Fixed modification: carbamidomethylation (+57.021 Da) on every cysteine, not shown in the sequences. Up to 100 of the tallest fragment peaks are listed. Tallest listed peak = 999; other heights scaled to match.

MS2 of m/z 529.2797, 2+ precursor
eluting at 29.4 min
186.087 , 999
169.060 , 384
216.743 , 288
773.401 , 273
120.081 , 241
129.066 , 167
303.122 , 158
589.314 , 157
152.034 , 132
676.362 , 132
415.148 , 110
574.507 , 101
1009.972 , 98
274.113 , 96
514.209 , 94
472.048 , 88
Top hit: GQVPSN(+0.98)DVLK [80%]
Measured neutral mass: 1056.545 Da
Fragment annotation:
- y5+, 589.31
- y6+, 676.36
- y7+, 773.40
- b2+, 186.09
- b2-NH3+, 169.06
- internal PSN(+0.98)D, 415.15

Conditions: The sample originates from Aspergillus fumigatus CEA10. Digestion protease: trypsin. The measurements were made on Q Exactive HF.